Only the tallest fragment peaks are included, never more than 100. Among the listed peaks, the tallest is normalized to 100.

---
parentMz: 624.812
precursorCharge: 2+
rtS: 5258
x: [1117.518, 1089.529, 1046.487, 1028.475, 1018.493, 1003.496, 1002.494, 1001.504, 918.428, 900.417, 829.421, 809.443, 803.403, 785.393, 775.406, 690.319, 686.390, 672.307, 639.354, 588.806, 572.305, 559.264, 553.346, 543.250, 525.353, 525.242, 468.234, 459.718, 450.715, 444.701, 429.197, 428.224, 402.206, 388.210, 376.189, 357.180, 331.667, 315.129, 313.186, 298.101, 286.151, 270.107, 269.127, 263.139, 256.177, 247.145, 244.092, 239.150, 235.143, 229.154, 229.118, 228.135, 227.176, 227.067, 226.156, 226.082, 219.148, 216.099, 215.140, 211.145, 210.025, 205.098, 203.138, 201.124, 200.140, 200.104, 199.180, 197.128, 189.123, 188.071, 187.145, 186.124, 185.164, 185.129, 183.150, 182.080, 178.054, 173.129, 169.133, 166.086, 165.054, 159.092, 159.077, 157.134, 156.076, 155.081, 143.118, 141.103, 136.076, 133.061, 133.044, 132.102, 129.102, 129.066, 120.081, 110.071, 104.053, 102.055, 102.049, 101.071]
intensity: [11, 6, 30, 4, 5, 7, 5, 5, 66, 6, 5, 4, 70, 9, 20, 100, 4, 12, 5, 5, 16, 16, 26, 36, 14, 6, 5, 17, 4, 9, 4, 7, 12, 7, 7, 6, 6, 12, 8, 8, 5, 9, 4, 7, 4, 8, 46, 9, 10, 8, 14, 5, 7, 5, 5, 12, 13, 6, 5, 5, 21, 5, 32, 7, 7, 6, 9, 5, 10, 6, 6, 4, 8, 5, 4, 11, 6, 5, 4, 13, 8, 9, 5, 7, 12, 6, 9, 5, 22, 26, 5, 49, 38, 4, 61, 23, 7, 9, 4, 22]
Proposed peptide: ERAADFIDQAL
Match probability: 99%
Calculated monoisotopic mass: 1247.6146 Da | Intensity explained: 57% | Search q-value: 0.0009 | Protein match: Dual specificity protein phosphatase 3 (DUSP3, P51452) | Location: 103-113 | Species: Homo sapiens | Precursor neutral mass: 1247.609 Da | Order not shown by the fragments: E1-R2
Peaks accounted for:
y1 +L	132.102
y2 +A	203.138
b2 +ER	286.151
b4 +AA	428.224
b5 +D	543.250
b6 +F	690.319
b7 +I	803.403
b7(2+)	402.206
b8 +D	918.428
b8(2+)	459.718
b9 +Q	1046.487
b10 +A	1117.518
b10(2+)	559.264
y2-18	185.129
y3-18	313.186
y4-17	429.197
b2-17	269.127
b5-18	525.242
b6-18	672.307
b7-18	785.393
b8-18	900.417
b8-18(2+)	450.715
b9-18	1028.475
a1	102.055
a7	775.406
a9	1018.493
a10	1089.529
QA internal	200.104
ID-28 internal	201.124
DQ-28 internal	216.099
ID internal	229.118
DQ internal	244.092
DQA internal	315.129
DFI internal	376.189
imm Q	101.071
imm F	120.081

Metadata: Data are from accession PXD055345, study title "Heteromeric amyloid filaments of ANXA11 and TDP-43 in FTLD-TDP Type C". Origin (species): Homo sapiens. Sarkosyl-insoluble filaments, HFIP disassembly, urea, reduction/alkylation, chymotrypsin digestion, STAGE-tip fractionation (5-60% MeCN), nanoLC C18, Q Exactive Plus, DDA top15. Experimental condition: material: prefrontal cortex, sarkosyl-insoluble filament extract; clinical group: FTLD-TDP type C; extract: sarkosyl-insoluble, chymotrypsin digest; fraction: 1. Digestion protease: chymotrypsin. Fragmentation: HCD; instrument: Q Exactive Plus.